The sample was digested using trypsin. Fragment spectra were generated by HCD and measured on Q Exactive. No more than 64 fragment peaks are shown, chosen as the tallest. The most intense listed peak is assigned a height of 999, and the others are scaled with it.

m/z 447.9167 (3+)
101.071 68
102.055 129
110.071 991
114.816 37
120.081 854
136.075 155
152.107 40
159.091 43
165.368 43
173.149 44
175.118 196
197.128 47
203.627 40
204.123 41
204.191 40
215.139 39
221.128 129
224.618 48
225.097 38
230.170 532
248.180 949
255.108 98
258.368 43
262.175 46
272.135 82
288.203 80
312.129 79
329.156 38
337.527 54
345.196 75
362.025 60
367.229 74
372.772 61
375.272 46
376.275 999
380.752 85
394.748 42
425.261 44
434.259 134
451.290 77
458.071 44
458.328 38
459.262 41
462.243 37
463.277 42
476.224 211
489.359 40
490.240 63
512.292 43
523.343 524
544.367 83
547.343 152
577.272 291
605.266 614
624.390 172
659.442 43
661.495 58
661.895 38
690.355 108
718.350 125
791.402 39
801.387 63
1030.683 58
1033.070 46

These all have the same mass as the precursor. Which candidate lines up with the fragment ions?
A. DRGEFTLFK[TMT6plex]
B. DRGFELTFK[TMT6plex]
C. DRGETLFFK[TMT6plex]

Option B. The b and y ion matches total 6 for A, 9 for B and 5 for C.

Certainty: firm
Peak annotations: 376.275 (y1); 120.081 (immonium F); 605.266 (b5); 230.170 (intact tag); 523.343 (y2); 577.272 (a5); 476.224 (b4); 624.390 (y3); 102.055 (immonium E); 718.350 (b6); 690.355 (a6); 255.108 (b2-NH3); 272.135 (b2); 312.129 (b3-NH3); 801.387 (b7-H2O); 490.240 (internal RGFE); 197.128 (internal LT-H2O); 262.175 (y2++); 215.139 (internal LT); 329.156 (b3)